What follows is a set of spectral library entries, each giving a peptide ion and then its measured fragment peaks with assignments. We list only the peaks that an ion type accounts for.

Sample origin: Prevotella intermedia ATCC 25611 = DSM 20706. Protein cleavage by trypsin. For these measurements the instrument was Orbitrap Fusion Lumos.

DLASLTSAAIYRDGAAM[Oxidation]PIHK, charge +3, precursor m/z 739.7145
110.071	21	imm(H)
129.102	26	y1-H2O
136.075	23	imm(Y)
147.112	12	y1
201.123	100	a2
229.118	71	b2
284.171	16	y2
300.156	20	b3
369.177	15	b4-H2O
387.187	11	b4
482.262	9	b5-H2O
494.309	10	y4
637.819	10	y11^2
765.394	8	y14^2
765.899	10	y14^2 M+1
766.402	11	y14^2 M+2
808.913	13	y15^2
809.417	21	y15^2 M+1
827.437	18	y16-CH4SO^2
840.436	9	y8
859.437	26	y16^2
859.939	45	y16^2 M+1
915.979	11	y17^2
916.479	21	y17^2 M+1
927.496	15	y18-CH4SO^2
927.996	20	y18-CH4SO^2 M+1
959.500	10	y18^2
963.012	14	y19-CH4SO^2
963.517	24	y19-CH4SO^2 M+1
995.014	22	y19^2
995.517	32	y19^2 M+1
Assignment confidence: confident, 99%

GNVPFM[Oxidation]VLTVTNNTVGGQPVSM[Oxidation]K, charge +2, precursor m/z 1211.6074
147.112	7	y1
172.071	16	b2
217.133	8	int. PF-CO
219.115	5	int. M[Oxidation]V-CO
235.075	6	int. SM[Oxidation]
245.128	13	int. PF
247.110	5	int. M[Oxidation]V
271.140	8	b3
294.148	12	y2
317.182	11	y3-CH4SO
360.196	7	int. M[Oxidation]VL
381.180	32	y3
392.164	65	int. PFM[Oxidation]
461.243	5	int. M[Oxidation]VLT
480.247	7	y4
491.232	59	int. VPFM[Oxidation]
513.303	49	y5-CH4SO
559.288	5	y5-H2O
577.302	100	y5
604.316	28	int. PFM[Oxidation]VL
662.297	7	b6
687.353	25	y6-H2O
697.368	7	b7-CH4SO
698.380	6	y7-CH4SO
705.363	9	y6
733.374	8	a7
755.405	29	y8-CH4SO
761.364	17	b7
819.403	45	y8
854.473	10	y9-CH4SO
874.447	8	b8
918.470	8	y9
1019.519	11	y10
1133.561	14	y11
1183.607	13	y12-CH4SO
1247.612	9	y12
1284.652	34	y13-CH4SO
1331.621	5	y13-NH3
1348.651	41	y13
1383.725	14	y14-CH4SO
1447.717	19	y14
1484.766	25	y15-CH4SO
1548.767	27	y15
1597.850	15	y16-CH4SO
1644.815	5	y16-NH3
1661.856	21	y16
Assignment confidence: confident, 99%

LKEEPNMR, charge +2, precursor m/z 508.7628
84.080	13	imm(K-NH3)
86.096	11	imm(L/I)
101.107	3	imm(K)
112.087	2	imm(R-NH3)
175.119	4	y1
225.160	4	b2-NH3
242.186	14	b2
443.707	4	y7-NH3^2
452.221	38	y7^2
775.339	100	y6
903.431	6	y7
Assignment confidence: fairly confident, 90%

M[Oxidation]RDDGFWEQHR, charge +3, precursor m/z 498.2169
102.055	6	imm(E)
110.071	4	imm(H)
120.081	47	imm(F)
156.592	3	y2^2
159.091	100	imm(W)
175.119	26	y1
212.108	5	y3-NH3^2
276.138	8	y4-H2O^2
285.143	4	y4^2
295.151	3	y2-NH3
296.113	3	b5^2
312.178	21	y2
316.129	5	int. WE
369.669	26	y5-NH3^2
378.183	16	y5^2
422.226	4	y3-H2O
423.210	11	y3-NH3
440.236	53	y3
462.686	4	b7^2
470.198	7	b4-CH4SO
476.884	14	parent-CH4SO^3
480.227	3	y7^2
492.546	3	parent-NH3^3
527.220	18	b5-CH4SO
534.197	13	b4
551.268	15	y4-H2O
552.256	7	y4-NH3
569.278	99	y4
591.218	63	b5
674.288	36	b6-CH4SO
710.291	25	a6
738.286	79	b6
755.355	61	y5
896.366	3	a7
924.358	12	b7
989.408	3	b8-CH4SO
1053.406	4	b8
Assignment confidence: confident, 99%

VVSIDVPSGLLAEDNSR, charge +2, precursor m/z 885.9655
171.149	11	a2
173.128	4	int. SI-CO
187.107	2	int. VS
199.143	9	b2
201.123	2	int. SI
268.165	11	b3-H2O
286.176	7	b3
314.170	4	int. LAE
316.150	15	int. SID
376.194	9	y3
415.218	11	int. VSID
496.277	7	b5-H2O
514.286	14	b5
531.256	8	y10^2
691.300	7	y6
804.387	6	y7
974.496	4	y9
1158.573	100	y11
1257.642	7	y12
1372.664	9	y13
1572.770	5	y15
Assignment confidence: confident, 99%